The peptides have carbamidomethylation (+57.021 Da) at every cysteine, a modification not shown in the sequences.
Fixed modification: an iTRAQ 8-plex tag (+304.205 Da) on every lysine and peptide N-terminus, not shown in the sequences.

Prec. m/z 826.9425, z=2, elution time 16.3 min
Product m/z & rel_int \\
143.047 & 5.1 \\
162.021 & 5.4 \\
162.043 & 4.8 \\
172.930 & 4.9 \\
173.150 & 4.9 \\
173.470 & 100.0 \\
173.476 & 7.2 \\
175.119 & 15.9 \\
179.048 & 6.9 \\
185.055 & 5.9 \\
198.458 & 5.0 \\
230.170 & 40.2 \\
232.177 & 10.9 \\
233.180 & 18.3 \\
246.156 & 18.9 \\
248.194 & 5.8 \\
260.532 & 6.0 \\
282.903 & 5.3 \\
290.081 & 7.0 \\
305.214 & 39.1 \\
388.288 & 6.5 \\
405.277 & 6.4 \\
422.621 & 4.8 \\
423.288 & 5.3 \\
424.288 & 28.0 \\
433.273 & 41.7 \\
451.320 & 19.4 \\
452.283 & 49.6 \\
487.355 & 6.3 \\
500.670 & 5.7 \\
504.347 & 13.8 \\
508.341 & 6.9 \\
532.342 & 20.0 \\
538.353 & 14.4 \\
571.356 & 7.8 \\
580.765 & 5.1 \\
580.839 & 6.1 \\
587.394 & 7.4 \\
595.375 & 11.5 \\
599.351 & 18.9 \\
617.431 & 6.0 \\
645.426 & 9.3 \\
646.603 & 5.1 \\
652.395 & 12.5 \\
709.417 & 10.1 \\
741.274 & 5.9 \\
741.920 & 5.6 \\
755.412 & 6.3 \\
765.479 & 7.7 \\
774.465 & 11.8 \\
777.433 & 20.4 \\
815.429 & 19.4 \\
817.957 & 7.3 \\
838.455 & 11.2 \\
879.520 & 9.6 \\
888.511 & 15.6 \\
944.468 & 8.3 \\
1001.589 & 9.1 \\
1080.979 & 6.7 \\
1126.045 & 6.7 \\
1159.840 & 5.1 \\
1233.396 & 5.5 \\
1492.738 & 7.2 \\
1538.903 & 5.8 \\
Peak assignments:
305.21 → cleaved tag
424.29 → a1
451.32 → y1
452.28 → b1
508.34 → y2
571.36 → a2
595.38 → y3
599.35 → b2
709.42 → y4
815.43 → b4
838.46 → y5
944.47 → b5
Likeliest peptide: FFTDENSGK (high)
Mods: only the fixed ones; Elemental formula: C60[13C]14H113N17[15N]2O23; Intensity explained: 28%; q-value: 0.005; Protein match: PMA1 stabilization in the Golgi protein 1 (PSG1, P36081); Position in protein: 197-205; Species: Saccharomyces cerevisiae; Measured neutral mass: 1651.870 Da

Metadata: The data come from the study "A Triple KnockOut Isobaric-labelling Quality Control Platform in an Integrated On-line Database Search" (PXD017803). organism=Saccharomyces cerevisiae. The study presents a quality control platform for isobaric-tag (TMTpro) quantification built on a Triple Knock-Out yeast digest standard, in which knockout channels reveal ratio compression from ion interference. Labelled standard digests are acquired with different acquisition methods to compare interference and instrument performance. The protease used was trypsin. The data were collected using HCD fragmentation.